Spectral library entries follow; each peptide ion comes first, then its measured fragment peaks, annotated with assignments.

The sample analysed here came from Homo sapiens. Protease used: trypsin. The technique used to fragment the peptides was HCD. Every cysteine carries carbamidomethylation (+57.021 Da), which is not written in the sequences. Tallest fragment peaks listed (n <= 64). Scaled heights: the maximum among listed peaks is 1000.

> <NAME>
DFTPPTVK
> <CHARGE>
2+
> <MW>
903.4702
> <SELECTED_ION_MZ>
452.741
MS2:
102.055	42
110.072	38
112.087	39
120.081	259 = imm(F)
129.102	118 = y1-18
130.065	97
130.086	102 = y1-17
136.076	60
147.113	137 = y1
153.102	32
155.081	17
159.076	17
159.113	43
170.060	17
171.113	70 = internal TP-28
173.129	18 = internal TV-28
175.086	81
175.119	89
181.097	68 = internal TP-18
184.071	19
187.071	18
187.108	26
190.086	38
199.107	73 = internal TP
201.123	29 = internal TV
201.134	17
217.097	54
218.081	17
235.107	1000 = a2
246.181	40 = y2
258.144	19
263.102	219 = b2
271.171	100 = y5^2
278.149	33 = internal TPP-18
280.165	22
290.146	19
296.160	38 = internal TPP
300.134	23
312.689	56 = y6-18^2
318.145	53
338.182	24
347.228	29 = y3
351.203	17
364.150	38 = b3
375.234	29
395.229	48 = y7^2
413.240	68
426.271	24 = y4-18
443.736	32 = precursor-18^2
444.244	17
444.281	234 = y4
474.302	64
478.265	46
496.277	30
523.324	36 = y5-18
541.334	704 = y5
554.180	19
573.372	47
598.356	49
624.372	51 = y6-18
642.382	355 = y6
705.421	19
759.432	30
806.466	23
END
How sure: 99%